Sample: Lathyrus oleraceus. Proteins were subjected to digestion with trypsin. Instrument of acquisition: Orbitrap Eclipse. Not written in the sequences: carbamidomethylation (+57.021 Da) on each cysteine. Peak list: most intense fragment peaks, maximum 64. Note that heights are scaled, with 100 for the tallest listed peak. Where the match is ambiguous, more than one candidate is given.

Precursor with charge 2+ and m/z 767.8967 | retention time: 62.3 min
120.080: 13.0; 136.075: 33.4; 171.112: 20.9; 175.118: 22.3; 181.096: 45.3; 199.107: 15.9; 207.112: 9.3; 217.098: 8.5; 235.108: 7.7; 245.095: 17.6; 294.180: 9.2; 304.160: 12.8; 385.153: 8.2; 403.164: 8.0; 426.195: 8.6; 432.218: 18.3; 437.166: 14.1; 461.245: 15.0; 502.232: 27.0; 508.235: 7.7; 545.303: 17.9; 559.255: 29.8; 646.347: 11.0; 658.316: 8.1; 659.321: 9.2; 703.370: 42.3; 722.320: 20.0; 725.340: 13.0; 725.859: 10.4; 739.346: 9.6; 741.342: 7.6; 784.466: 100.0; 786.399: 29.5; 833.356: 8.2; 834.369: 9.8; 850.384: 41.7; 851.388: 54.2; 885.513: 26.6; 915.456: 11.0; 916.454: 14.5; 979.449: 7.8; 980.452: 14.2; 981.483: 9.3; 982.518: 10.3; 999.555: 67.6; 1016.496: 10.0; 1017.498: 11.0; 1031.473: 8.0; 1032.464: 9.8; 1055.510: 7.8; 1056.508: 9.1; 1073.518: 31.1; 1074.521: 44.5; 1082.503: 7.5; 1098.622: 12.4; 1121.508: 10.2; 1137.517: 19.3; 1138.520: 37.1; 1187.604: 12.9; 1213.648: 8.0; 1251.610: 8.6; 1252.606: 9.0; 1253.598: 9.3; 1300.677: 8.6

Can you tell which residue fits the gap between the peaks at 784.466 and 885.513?
Delta = 101.047; match: threonine (T) (residue mass 101.048).

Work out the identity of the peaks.
immonium F (120.080), y1 (175.118), a2 (207.112), b2-H2O (217.098), b2 (235.108), b4 (437.166), y4 (461.245), y7 (784.466), y8 (885.513), y9 (999.555), y10 (1098.622), y11 (1213.648), y12 (1300.677)

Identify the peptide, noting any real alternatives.
FSSDVNTPLINTAR
Match confidence: 99%
Could also be: none

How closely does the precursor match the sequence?
The calculated m/z is 767.8966, so the error is +0.1 ppm.

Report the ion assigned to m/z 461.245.
You are looking at y4 at m/z 461.245, which corresponds to the last 4 residues (NTAR), charge 1+.